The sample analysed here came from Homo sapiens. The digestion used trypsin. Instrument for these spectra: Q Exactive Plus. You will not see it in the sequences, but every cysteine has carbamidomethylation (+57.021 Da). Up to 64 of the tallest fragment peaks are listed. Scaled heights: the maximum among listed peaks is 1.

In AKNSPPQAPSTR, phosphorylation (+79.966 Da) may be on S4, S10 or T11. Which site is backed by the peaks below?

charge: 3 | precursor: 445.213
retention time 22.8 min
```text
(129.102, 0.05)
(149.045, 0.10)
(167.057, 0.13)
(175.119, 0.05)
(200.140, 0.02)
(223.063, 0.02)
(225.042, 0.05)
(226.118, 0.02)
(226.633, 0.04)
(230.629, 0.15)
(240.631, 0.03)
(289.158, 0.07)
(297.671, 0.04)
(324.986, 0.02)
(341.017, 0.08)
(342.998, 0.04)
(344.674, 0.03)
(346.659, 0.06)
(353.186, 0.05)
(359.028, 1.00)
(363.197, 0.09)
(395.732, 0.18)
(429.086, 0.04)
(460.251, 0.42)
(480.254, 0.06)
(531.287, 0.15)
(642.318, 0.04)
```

The ion evidence from y4^2 at 230.629, y4 at 460.251 and y5 at 531.287 matches a modified S4 and not a modification on S10. What is seen for y4^2 at 230.629, y4 at 460.251 and y5 at 531.287 fits S4 and does not fit T11. The site is S4: AKNS[Phospho]PPQAPSTR.

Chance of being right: 99%
Identified fragments:
175.119 y1
363.197 y3
460.251 y4
230.629 y4^2
531.287 y5
200.140 b2
642.318 y6-NH3
480.254 b5-H3PO4
240.631 b5-H3PO4^2
289.158 b6-H3PO4^2
353.186 b7-H3PO4^2